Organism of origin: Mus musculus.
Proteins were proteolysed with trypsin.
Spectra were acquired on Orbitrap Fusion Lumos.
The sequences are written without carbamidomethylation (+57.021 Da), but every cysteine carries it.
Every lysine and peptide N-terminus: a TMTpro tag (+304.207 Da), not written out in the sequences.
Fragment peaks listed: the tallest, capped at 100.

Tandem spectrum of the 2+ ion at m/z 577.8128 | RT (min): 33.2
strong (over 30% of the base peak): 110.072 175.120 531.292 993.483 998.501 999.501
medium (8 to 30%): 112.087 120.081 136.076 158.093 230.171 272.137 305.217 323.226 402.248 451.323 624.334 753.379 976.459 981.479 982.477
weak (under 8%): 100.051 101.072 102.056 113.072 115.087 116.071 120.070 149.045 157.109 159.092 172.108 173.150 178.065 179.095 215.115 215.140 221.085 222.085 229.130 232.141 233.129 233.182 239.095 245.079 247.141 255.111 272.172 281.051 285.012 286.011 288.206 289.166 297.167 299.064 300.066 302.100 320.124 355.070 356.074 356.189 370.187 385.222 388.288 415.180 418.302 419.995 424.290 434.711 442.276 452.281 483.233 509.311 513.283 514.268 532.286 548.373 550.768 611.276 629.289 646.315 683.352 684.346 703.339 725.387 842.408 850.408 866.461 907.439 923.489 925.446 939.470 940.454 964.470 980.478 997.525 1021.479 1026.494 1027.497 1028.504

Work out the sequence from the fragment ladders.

The precursor at m/z 577.8128 with charge 2+ has a neutral mass of 1153.611 Da.

Beginning at water plus a proton (19.018), read the y ions from the C-terminus:
y1 175.120: +156.102 = R
y2 232.141: +57.021 = G
y3 289.166: +57.025 = G
y4 402.248: +113.082 = L/I
y5 531.292: +129.044 = E
y6 646.315: +115.023 = D
y7 703.339: +57.024 = G
Mass difference, last y ion to MH+: 451.28 = F with the terminal +304.21

The b ions, taken from the N-terminus, build up from a proton (1.007):
b1 452.281: +451.274 = F with the terminal +304.21
b2 509.311: +57.030 = G
b3 624.334: +115.023 = D
b4 753.379: +129.045 = E
b5 866.461: +113.082 = L/I
b6 923.489: +57.028 = G
Last b ion to MH+ minus water: 213.12 = a gap consistent with G + R, or N + V

The match is the peptide FGDELGGR. Its calculated mass is 1153.605 Da. The masses do not tell L from I, so that choice is not read from the ladders.

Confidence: 0.99
Ion assignments:
mz,ion
102.06,immonium E
112.09,immonium R-NH3
120.08,immonium F
157.11,y1-H2O
158.09,y1-NH3
175.12,y1
215.12,y2-NH3
232.14,y2
272.14,y3-NH3
289.17,y3
302.10,GDE internal
305.22,whole tag
385.22,y4-NH3
402.25,y4
424.29,a1
452.28,b1
509.31,b2
513.28,y5-H2O
514.27,y5-NH3
531.29,y5
624.33,b3
629.29,y6-NH3
646.32,y6
703.34,y7
725.39,a4
753.38,b4
866.46,b5
923.49,b6